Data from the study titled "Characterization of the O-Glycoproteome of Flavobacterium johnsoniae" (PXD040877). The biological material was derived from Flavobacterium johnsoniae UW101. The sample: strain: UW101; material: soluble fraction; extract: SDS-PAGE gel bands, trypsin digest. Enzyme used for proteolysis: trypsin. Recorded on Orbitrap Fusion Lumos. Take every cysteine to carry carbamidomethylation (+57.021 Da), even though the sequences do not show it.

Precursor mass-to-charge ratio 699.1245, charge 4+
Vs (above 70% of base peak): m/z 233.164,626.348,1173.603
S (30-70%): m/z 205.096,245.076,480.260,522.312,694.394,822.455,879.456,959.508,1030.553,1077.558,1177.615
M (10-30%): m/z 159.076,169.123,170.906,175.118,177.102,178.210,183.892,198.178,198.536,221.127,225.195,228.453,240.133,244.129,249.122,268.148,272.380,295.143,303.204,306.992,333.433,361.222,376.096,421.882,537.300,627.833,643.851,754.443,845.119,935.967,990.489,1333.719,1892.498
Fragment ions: 175.118 y1; 233.164 a2; 480.260 y8^2; 522.312 y4; 643.851 y11^2; 694.394 y6; 822.455 y7; 845.119 y22^3; 959.508 y8; 1077.558 b9-H2O; 1173.603 y10
Candidate peptides:
  IFTFLDKETIDALIAE(+14.02)HQTAPHLR, probability 40%
Measured neutral mass: 2792.469 Da